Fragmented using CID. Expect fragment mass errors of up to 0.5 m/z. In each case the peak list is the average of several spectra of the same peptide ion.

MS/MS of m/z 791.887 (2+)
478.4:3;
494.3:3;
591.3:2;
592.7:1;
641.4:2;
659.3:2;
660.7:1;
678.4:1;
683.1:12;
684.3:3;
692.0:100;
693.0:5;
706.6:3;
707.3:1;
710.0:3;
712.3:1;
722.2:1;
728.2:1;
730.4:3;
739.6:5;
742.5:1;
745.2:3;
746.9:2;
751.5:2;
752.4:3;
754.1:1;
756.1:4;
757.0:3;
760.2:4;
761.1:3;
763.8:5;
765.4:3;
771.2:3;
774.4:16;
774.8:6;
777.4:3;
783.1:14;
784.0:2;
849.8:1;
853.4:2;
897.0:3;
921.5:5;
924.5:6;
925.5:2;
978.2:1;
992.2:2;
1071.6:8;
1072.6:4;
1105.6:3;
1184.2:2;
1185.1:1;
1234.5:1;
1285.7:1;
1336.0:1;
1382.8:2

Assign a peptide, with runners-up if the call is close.
AEPTIM(ox)AFDIETTK - 0.99

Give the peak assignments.
478.4 y4+; 706.6 y6+; 853.4 y7+; 924.5 y8+; 1071.6 y9+; 692.0 y12++; 659.3 b6+; 730.4 b7+; 1105.6 b10+; 683.1 y12-H2O++; 494.3 b5-H2O+; 641.4 b6-H2O+; 783.1 parent-H2O++; 925.5 y8+ isotope; 1072.6 y9+ isotope

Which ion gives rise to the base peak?
The peak at m/z 692.0 comes from y12++, that is, the last 12 residues (PTIMAFDIETTK), charge 2+.

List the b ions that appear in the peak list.
b6, b7 and b10.

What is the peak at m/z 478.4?
The peak at m/z 478.4 is assigned to y4+, which represents the last 4 residues (ETTK), charge 1+.